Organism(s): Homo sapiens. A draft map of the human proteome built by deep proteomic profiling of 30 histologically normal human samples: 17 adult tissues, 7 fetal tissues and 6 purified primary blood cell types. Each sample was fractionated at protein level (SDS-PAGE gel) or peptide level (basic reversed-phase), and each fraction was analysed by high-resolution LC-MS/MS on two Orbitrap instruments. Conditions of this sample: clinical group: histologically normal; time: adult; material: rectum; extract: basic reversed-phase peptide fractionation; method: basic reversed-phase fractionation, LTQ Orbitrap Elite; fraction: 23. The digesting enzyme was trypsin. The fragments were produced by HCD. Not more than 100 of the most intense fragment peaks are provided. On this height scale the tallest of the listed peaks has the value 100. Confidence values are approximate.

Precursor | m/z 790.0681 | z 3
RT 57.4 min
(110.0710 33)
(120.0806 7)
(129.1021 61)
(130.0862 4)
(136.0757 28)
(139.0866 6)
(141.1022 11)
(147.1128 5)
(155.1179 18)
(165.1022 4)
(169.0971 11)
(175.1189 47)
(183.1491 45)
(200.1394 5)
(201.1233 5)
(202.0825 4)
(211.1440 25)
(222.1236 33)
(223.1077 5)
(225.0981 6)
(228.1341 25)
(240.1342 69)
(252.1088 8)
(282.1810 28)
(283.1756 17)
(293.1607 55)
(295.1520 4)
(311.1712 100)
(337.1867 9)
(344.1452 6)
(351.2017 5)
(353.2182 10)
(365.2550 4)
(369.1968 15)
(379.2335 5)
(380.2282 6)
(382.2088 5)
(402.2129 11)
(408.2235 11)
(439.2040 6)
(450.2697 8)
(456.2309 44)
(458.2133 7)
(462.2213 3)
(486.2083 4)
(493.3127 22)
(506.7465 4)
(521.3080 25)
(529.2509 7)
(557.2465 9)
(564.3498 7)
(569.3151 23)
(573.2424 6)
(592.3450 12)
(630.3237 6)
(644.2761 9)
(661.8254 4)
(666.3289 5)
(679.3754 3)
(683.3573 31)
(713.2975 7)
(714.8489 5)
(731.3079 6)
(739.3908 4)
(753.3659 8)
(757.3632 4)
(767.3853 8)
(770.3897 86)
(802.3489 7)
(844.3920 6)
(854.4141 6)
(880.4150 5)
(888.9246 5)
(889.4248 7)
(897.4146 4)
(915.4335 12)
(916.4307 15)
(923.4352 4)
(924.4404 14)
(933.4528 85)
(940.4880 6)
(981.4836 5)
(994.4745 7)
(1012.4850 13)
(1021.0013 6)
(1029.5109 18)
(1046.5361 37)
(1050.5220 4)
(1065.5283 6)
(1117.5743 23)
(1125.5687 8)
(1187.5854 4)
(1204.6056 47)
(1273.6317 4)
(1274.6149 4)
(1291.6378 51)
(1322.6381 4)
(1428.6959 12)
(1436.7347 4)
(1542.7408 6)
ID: [Gln->pyro-Glu]-QKAPLASFNHSSALYSNLSGHR
Posterior probability: 99%
Mods: cyclisation to pyroglutamate on the N-terminus
Theoretical neutral mass: 2367.1720 Da
Precursor error: +4.4 ppm
Explained intensity: 81%
Bonds covered: 19 of 21
Species: Homo sapiens
Stretches of unproven order: Q1-K2, G20-H21
Fragment ions:
b3 311.1712
y7 770.3897
y8 933.4528
b2 240.1342
b3-H2O 293.1607
y12 1291.6378
y11 1204.6056
y1 175.1189
internal PL-CO 183.1491
y4 456.2309
y9 1046.5361
H immonium 110.0710
b2-H2O 222.1236
y6 683.3573
Y immonium 136.0757
internal APL 282.1810
internal PL 211.1440
b5 521.3080
internal NL 228.1341
y5 569.3151
y10 1117.5743
a5 493.3127
y19²⁺ 1029.5109
a3 283.1756
y3 369.1968
y8-NH3 916.4307
y17²⁺ 924.4404
b6 592.3450
y13 1428.6959
y8-H2O 915.4335
internal AP 169.0971
internal AP-CO 141.1022
b4 408.2235
internal APLA 353.2182
y7-NH3 753.3659
internal NH 252.1088
F immonium 120.0806
a6 564.3498
y16²⁺ M+1 889.4248
y4-NH3 439.2040
a4 380.2282
y19-NH3²⁺ 1021.0013
y14 1542.7408
b9 940.4880
internal PLASFN 630.3237
internal HS 225.0981
internal LS 201.1233
internal KA 200.1394
y16-NH3²⁺ 880.4150
b2-NH3 223.1077
y13²⁺ 714.8489
y16²⁺ 888.9246
y6-NH3 666.3289
y11-NH3 1187.5854
internal SFNH 486.2083
y12-NH3 1274.6149
b13 1322.6381
y12-H2O 1273.6317
y2-NH3 295.1520
b13²⁺ 661.8254
internal SN 202.0825
b7 679.3754